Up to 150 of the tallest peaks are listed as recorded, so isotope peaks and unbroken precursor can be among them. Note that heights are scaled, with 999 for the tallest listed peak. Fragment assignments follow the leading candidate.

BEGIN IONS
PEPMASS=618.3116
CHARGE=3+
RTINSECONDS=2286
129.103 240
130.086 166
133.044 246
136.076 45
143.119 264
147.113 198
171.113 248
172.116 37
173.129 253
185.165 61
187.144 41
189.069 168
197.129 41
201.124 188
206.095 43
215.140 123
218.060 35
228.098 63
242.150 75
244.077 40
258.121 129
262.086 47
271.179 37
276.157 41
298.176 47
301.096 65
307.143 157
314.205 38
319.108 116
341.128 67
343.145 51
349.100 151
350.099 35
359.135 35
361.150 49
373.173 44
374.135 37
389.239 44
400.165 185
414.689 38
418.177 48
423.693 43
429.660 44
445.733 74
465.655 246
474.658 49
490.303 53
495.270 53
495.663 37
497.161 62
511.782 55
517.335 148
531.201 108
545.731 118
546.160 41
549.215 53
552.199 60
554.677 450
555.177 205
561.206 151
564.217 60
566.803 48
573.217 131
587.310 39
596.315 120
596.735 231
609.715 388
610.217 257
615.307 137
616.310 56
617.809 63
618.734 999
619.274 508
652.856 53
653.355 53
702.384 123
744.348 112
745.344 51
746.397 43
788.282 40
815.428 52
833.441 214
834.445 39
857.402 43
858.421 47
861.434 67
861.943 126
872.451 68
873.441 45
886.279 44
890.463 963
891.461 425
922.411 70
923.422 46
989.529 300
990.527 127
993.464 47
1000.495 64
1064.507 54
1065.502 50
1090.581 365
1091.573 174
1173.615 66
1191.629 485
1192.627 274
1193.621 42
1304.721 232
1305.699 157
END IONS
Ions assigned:
- 147.113: y1 +K
- 276.157: y2 +E
- 389.239: y3 +I
- 517.335: y4 +K
- 746.397: y6 +ND
- 833.441: y7 +S
- 890.463: y8 +G
- 445.733: y8^2
- 989.529: y9 +V
- 495.270: y9^2
- 1090.581: y10 +T
- 1191.629: y11 +T
- 596.315: y11^2
- 1304.721: y12 +I
- 652.856: y12^2
- 702.384: y13^2 +V
- 861.434: y16^2 +GC[+57.0215]T
- 189.069: b2 +MG
- 349.100: b3 +C[+57.0215]
- 549.215: b5 +TV
- 129.103: y1-H2O
- 130.086: y1-NH3
- 815.428: y7-H2O
- 872.451: y8-H2O
- 873.441: y8-NH3
- 1173.615: y11-H2O
- 587.310: y11-H2O^2
- 531.201: b5-H2O
- 173.129: int(TV-CO)
- 187.144: int(IT-CO)
- 197.129: int(IT-H2O)
- 201.124: int(TV)
- 215.140: int(IT)
- 218.060: int(GC[+57.0215])
- 244.077: int(C[+57.0215]T-H2O)
- 262.086: int(C[+57.0215]T)
- 301.096: int(GC[+57.0215]T-H2O)
- 314.205: int(TVI)
- 319.108: int(GC[+57.0215]T)
- 418.177: int(GC[+57.0215]TV)
- 133.044: imm. C(cam)
- 653.355: y12^2 M+1
- 834.445: y7 M+1
- 861.943: y16^2 M+1
- 891.461: y8 M+1
- 990.527: y9 M+1
- 1192.627: y11 M+1
- 1193.621: y11 M+2
Potential peptides: {"MGC[+57.0215]TVITTVGSNDKIEK": "near certain"}
PTMs: carbamidomethylation on C3
Monoisotopic mass: 1851.9070 Da
Share of listed intensity explained: 49%
Bond coverage: 15 of 16
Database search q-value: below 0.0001
Protein match: Alcohol dehydrogenase, zinc-containing (BruAb1_0864, Q57DQ4)
Residues: 189-205
Taxon: Brucella abortus
Order not shown by the fragments: N12-D13

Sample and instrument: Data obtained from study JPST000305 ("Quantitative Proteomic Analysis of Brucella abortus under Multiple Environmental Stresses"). Sample origin: Brucella abortus. Cells were washed, sonicated in lysis buffer, then proteins were reduced, alkylated and trypsin-digested in solution. Nano-LC C18, 195 min gradient, Q Exactive HF, data-dependent top-15 HCD, label-free quantification with Proteome Discoverer/SEQUEST. Recorded for this sample: strain: 104-M; material: cells. Proteolysis was carried out with trypsin.